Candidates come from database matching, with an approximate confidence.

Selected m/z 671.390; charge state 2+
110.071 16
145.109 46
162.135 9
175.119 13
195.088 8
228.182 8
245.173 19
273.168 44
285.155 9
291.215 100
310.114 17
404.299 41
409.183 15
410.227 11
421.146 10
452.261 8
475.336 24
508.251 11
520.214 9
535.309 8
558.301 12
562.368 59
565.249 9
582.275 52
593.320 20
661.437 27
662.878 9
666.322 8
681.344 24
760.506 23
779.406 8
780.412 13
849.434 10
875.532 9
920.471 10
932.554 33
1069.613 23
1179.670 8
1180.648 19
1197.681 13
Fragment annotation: 291.215 [y1 +K(itraq4)]; 404.299 [y2 +I]; 475.336 [y3 +A]; 562.368 [y4 +S]; 661.437 [y5 +V]; 760.506 [y6 +V]; 875.532 [y7 +D]; 932.554 [y8 +G]; 1069.613 [y9 +H]; 535.309 [y9^2]; 273.168 [b1 +(itraq4)-Q]; 410.227 [b2 +H]; 582.275 [b4 +GD]; 681.344 [b5 +V]; 780.412 [b6 +V]; 565.249 [b4-NH3]; 849.434 [b7-H2O]; 920.471 [b8-H2O]; 245.173 [a1]; 662.878 [p-NH3^2]; 195.088 [int(HG)]; 310.114 [int(HGD)]; 409.183 [int(HGDV)]; 110.071 [Imm-H]; 145.109 [whole tag]
Proposed sequence: (itraq4)-QHGDVVSAIK(itraq4)
Certainty: 99%
Also possible: -
Molecular formula: C53[13C]6H100N16[15N]2O17 | Calculated mass: 1340.7656 Da | Bond coverage: 9 of 9 | From protein: Na(+)/H(+) exchange regulatory cofactor NHE-RF1 (Nherf1, P70441) | Position in protein: 206-215 | Residues the ladder does not order: none

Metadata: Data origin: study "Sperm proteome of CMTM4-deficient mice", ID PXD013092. Sample origin: Mus musculus. Sample conditions: material: sperm; itraq mix: Cmtm4 knockout and wild type. Protein cleavage by trypsin. Instrument | Q Exactive.